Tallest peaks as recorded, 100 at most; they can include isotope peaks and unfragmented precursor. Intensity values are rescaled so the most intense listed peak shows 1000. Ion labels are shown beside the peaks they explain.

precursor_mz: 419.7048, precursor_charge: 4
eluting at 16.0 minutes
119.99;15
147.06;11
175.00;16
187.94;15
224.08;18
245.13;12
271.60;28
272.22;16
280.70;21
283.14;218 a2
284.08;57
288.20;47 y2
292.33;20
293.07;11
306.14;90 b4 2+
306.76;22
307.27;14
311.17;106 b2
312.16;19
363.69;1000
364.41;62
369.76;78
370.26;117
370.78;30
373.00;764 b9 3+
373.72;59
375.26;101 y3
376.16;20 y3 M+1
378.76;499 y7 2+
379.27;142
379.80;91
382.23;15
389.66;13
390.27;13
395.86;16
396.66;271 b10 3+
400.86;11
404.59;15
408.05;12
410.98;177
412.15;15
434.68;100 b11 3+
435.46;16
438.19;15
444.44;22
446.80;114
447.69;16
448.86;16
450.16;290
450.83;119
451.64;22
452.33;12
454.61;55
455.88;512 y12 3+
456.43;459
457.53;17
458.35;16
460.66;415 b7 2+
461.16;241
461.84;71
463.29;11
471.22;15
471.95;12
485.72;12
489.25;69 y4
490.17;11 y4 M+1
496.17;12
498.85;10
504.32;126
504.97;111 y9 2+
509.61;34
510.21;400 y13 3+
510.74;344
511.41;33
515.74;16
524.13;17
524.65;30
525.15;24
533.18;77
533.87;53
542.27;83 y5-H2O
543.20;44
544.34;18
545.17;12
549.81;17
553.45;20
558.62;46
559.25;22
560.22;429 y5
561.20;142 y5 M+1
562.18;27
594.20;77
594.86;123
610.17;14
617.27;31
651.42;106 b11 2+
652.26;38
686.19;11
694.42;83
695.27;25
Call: FYYHGDHPVANSLR - confident
Calculated monoisotopic mass: 1674.7903 Da
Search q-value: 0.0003
Measured neutral mass: 1674.790 Da
Termini: one end was not made by the enzyme
Stretches of unproven order: Y3-H4, D6-H7, P8-V9, L13-R14

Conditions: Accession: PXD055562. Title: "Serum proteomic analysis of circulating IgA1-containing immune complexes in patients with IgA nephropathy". Derived from Homo sapiens. Recorded for this sample: material: blood serum; extract: monomeric IgA1 fraction. Digest: trypsin. Spectrometer: LTQ Orbitrap Velos. Low-resolution MS/MS; allow 0.5 m/z on fragment masses.